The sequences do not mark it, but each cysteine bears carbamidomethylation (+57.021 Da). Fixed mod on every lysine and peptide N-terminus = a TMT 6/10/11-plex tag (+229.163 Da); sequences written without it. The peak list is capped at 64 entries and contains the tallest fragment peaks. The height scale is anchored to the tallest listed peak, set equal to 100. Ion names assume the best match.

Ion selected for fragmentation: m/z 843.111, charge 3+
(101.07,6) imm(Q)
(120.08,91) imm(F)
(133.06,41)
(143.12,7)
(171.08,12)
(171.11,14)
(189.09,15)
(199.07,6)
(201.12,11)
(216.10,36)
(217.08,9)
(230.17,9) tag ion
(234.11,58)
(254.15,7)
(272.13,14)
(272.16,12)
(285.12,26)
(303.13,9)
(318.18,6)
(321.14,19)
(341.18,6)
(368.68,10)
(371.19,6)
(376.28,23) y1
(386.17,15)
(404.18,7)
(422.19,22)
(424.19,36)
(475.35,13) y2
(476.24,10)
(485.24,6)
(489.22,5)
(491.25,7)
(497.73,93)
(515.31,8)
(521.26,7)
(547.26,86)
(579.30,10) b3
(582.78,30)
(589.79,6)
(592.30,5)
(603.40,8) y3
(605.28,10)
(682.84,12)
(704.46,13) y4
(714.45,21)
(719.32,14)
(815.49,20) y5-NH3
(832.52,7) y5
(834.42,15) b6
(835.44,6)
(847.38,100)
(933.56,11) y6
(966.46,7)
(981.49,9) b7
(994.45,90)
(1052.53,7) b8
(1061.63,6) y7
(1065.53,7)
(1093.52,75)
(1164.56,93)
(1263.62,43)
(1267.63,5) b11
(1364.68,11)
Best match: DSFPSAFASGAAQQTQTQVK, confident, 99%
Mods: only the fixed ones; Monoisotopic mass: 2526.3120 Da; Intensity explained: 18%; Bond coverage: 12 of 19; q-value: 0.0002; Source protein: Synergin gamma (Synrg, Q9JKC9); Residues: 684-703; Organism: Rattus norvegicus; Precursor neutral mass: 2526.311 Da

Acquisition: Sampled organism(s): Rattus norvegicus. Sample details: material: adenohypophysis; multiplexed conditions: negative control and GnRH (gonadorelin) treated. Proteolytic enzyme: trypsin. The peptide ions were fragmented by HCD; the mass spectrometer was Q Exactive HF.